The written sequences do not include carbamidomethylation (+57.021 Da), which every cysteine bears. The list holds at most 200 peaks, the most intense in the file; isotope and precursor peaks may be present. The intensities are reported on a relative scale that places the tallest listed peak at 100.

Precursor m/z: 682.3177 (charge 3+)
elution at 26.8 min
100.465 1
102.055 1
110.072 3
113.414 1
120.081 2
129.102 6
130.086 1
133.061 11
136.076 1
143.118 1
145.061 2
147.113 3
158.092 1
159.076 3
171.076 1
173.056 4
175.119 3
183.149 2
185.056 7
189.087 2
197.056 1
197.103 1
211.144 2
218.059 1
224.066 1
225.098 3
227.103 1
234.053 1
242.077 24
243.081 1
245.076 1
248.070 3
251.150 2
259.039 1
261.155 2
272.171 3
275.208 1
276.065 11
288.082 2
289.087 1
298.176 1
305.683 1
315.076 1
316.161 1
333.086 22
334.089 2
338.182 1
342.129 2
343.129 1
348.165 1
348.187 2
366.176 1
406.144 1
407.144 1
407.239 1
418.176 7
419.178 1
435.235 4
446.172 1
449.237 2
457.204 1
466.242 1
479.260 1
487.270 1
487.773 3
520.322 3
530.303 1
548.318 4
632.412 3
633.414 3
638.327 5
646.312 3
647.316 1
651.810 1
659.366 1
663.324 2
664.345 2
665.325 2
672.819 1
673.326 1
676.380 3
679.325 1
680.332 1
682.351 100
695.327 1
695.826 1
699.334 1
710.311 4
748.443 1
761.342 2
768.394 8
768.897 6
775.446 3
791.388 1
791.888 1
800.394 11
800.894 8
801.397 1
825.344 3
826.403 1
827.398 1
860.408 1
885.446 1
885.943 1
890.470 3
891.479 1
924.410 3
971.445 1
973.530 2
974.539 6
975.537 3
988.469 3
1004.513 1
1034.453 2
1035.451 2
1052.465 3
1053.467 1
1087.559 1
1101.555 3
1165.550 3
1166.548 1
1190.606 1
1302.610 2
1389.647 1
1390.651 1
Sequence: DCGIPLSHLQVDGGM[+15.9949]TSNK
ID confidence: 99%
Precursor mass error: -2.0 ppm
Share of listed intensity explained: 40%
Bond coverage: 14 of 18
From protein: Glycerol kinase (Gk, Q64516)
Residues: 420-438
Neutral mass: 2043.931 Da
Peak annotations: 147.11 y1 | 261.16 y2 | 348.19 y3 | 449.24 y4 | 710.31 y7 | 825.34 y8 | 924.41 y9 | 1052.47 y10 | 1165.55 y11 | 1302.61 y12 | 651.81 y12^2+ | 1389.65 y13 | 695.33 y13^2+ | 800.39 y15^2+ | 885.45 y17^2+ | 276.07 b2 | 333.09 b3 | 446.17 b4 | 129.10 y1-H2O | 130.09 y1-NH3 | 646.31 y7-CH4SO | 761.34 y8-CH4SO | 860.41 y9-CH4SO | 988.47 y10-CH4SO | 1034.45 y10-H2O | 1101.56 y11-CH4SO | 663.32 y13-CH4SO^2+ | 768.39 y15-CH4SO^2+ | 791.39 y15-H2O^2+ | 315.08 b3-H2O | 248.07 a2 | 418.18 a4 | 298.18 internal PLS | 338.18 internal LSH | 435.24 internal PLSH | 466.24 internal SHLQ | 548.32 internal PLSHL | 676.38 internal PLSHLQ | 110.07 immonium H | 334.09 b3 13C | 419.18 a4 13C | 647.32 y7-CH4SO 13C | 695.83 y13^2+ 13C | 768.90 y15-CH4SO^2+ 13C | 791.89 y15-H2O^2+ 13C | 800.89 y15^2+ 13C | 801.40 y15^2+ 13C2 | 885.94 y17^2+ 13C | 1035.45 y10-H2O 13C | 1053.47 y10 13C | 1166.55 y11 13C | 1390.65 y13 13C

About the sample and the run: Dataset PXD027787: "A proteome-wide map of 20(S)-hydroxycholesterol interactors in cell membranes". The sample is from Mus musculus. Sample conditions: strain: NIH3T3; material: cell lysate; extract: biotinylated 20(S)-hydroxycholesterol probe pulldown. The peptides result from digestion with trypsin. Fragmentation = HCD.